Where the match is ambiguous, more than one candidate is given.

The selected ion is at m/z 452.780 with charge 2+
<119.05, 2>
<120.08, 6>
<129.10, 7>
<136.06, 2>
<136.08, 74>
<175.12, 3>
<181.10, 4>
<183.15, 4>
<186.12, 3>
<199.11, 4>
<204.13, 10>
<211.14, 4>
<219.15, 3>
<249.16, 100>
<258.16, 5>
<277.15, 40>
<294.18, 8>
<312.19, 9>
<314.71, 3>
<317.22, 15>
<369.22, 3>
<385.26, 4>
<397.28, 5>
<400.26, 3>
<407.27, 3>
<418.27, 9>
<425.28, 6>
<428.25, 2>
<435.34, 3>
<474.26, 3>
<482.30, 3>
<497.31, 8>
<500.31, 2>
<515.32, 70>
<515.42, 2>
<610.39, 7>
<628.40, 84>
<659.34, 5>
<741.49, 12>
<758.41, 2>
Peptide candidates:
1) YILPTIGK - 99%
Mods: none
Bond coverage: 6 of 7
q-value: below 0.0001
Source protein: Demethylmenaquinone methyltransferase (menG, F0RB79)
Protein positions: 181-188
Species: Cellulophaga lytica
Annotated peaks: y2 = 204.13 | y3 = 317.22 | y4 = 418.27 | y5 = 515.32 | y5^2 = 258.16 | y6 = 628.40 | y6^2 = 314.71 | y7 = 741.49 | b2 = 277.15 | y1-H2O = 129.10 | y2-H2O = 186.12 | y4-H2O = 400.26 | y5-H2O = 497.31 | y6-H2O = 610.39 | a2 = 249.16 | internal-PT-H2O = 181.10 | internal-LP-CO = 183.15 | internal-PT = 199.11 | internal-LP = 211.14 | internal-LPT-H2O = 294.18 | internal-LPT = 312.19 | internal-PTIG = 369.22 | internal-ILPT = 425.28 | immonium Y = 136.08

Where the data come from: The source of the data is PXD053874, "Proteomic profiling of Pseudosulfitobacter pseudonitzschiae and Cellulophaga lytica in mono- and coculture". The study covers Cellulophaga lytica and Pseudosulfitobacter pseudonitzschiae. The sample: material: cells from agar colonies; medium: RMAR agar (1.2% agar). The digest was prepared with trypsin. The measurements used Orbitrap Exploris 480 as the mass spectrometer and HCD for fragmentation.